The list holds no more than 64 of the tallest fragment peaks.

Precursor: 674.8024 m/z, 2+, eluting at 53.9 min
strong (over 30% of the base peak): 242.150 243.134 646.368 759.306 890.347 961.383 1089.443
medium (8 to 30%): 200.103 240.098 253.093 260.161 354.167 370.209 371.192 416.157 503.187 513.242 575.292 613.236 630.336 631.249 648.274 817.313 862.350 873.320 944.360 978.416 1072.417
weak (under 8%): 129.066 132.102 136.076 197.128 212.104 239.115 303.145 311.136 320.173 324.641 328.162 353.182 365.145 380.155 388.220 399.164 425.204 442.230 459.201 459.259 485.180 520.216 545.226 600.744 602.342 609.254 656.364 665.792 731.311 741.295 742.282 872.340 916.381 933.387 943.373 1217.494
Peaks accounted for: y1 132.102; y2 260.161; y3 388.220; y4 459.259; b2 253.093; b3 416.157; b4 503.187; b5 631.249; b6 759.306; b6++ 380.155; b7 890.347; b8 961.383; b9 1089.443; b9++ 545.226; b10 1217.494; b10++ 609.254; y2-H2O 242.150; y2-NH3 243.134; y3-H2O 370.209; y3-NH3 371.192; y4-NH3 442.230; b4-H2O 485.180; b5-H2O 613.236; b6-H2O 741.295; b6-NH3 742.282; b7-H2O 872.340; b7-NH3 873.320; b8-H2O 943.373; b8-NH3 944.360; b9-NH3 1072.417; b10-NH3++ 600.744; a6 731.311; a7 862.350; a8 933.387; p-H2O++ 665.792; internal AQ 200.103; internal AQQ 328.162; internal QQMA 459.201; imm Y 136.076
Candidates, best first: {"DHYSQQMAQQL": "confident, 99%"}
Modified residues: none
Theoretical neutral mass: 1347.5877 Da
Share of listed intensity explained: 74%
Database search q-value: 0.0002
Protein: Guanylate-binding protein 4 (GBP4, Q96PP9)
Order taken from the database: D1-H2

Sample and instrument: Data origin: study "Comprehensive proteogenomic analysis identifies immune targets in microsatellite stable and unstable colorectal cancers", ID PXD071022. Material from Homo sapiens was analysed. Sample conditions: material: primary tumor tissue (colon); clinical group: colorectal adenocarcinoma; extract: HLA class I peptides (W6/32 immunoprecipitation). Protease: none. Data acquired on Orbitrap Ascend.